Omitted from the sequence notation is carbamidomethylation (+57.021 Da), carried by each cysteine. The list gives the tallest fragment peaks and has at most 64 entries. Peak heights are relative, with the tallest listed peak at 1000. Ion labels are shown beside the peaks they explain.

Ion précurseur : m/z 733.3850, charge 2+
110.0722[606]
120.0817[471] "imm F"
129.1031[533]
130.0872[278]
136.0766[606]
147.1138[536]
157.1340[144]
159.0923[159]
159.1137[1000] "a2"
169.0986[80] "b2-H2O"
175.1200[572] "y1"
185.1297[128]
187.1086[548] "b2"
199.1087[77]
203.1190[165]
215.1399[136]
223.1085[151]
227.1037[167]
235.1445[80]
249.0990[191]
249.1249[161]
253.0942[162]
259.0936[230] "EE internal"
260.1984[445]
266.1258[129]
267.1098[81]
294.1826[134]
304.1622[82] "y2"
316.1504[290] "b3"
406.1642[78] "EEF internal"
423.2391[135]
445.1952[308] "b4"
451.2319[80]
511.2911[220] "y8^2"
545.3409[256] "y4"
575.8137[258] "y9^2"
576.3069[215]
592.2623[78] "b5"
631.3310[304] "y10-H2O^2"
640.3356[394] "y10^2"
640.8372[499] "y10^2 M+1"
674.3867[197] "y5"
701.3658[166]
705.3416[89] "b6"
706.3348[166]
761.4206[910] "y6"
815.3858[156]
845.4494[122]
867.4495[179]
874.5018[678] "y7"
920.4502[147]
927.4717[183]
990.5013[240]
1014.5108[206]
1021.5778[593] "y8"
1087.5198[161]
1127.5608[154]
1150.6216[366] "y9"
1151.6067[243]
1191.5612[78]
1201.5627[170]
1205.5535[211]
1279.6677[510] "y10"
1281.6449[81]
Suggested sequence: SVEEFLSEKLER
Confidence: firm, 99%
Alternative assignments: -
Mods: none
Elemental formula: C64H104N16O23
Monoisotopic mass: 1464.7460 Da
Mass error: +6.4 ppm
Bonds covered: 9 of 11
Protein: Selenoprotein F (SELENOF, O60613)

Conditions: Organism(s): Homo sapiens. Spectra were acquired by HCD fragmentation.